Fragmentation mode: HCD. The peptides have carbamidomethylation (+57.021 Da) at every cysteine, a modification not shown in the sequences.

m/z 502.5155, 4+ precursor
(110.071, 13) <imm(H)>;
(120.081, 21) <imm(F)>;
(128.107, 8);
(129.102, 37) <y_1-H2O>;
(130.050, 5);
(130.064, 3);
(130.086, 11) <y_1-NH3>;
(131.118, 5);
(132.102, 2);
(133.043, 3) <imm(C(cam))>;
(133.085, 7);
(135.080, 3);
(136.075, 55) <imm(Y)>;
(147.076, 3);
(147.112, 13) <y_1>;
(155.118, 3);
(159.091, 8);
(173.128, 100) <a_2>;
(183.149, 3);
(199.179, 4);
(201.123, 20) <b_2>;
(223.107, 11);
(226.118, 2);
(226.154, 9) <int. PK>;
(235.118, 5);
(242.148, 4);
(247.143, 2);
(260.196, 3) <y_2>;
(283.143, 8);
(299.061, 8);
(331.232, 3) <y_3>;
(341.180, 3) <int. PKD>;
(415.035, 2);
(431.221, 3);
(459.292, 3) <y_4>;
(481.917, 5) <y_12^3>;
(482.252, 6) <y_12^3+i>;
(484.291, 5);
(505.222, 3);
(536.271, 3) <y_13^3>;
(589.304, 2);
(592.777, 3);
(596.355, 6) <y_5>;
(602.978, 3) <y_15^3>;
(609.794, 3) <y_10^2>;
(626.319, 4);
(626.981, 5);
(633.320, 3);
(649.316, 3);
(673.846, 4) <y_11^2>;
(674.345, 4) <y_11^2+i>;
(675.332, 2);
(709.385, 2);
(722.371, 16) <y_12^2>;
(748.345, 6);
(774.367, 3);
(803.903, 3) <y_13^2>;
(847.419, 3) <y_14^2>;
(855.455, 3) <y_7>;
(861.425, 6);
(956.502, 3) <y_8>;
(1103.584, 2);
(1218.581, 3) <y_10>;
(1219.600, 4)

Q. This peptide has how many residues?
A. The peptide is 17 residues long.

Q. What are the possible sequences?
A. SILSYPKDFTCVHQALK (99%)

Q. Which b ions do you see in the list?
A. b2.

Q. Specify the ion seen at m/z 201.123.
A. m/z 201.123 is labelled b_2, which refers to the first 2 residues (SI), charge 1+.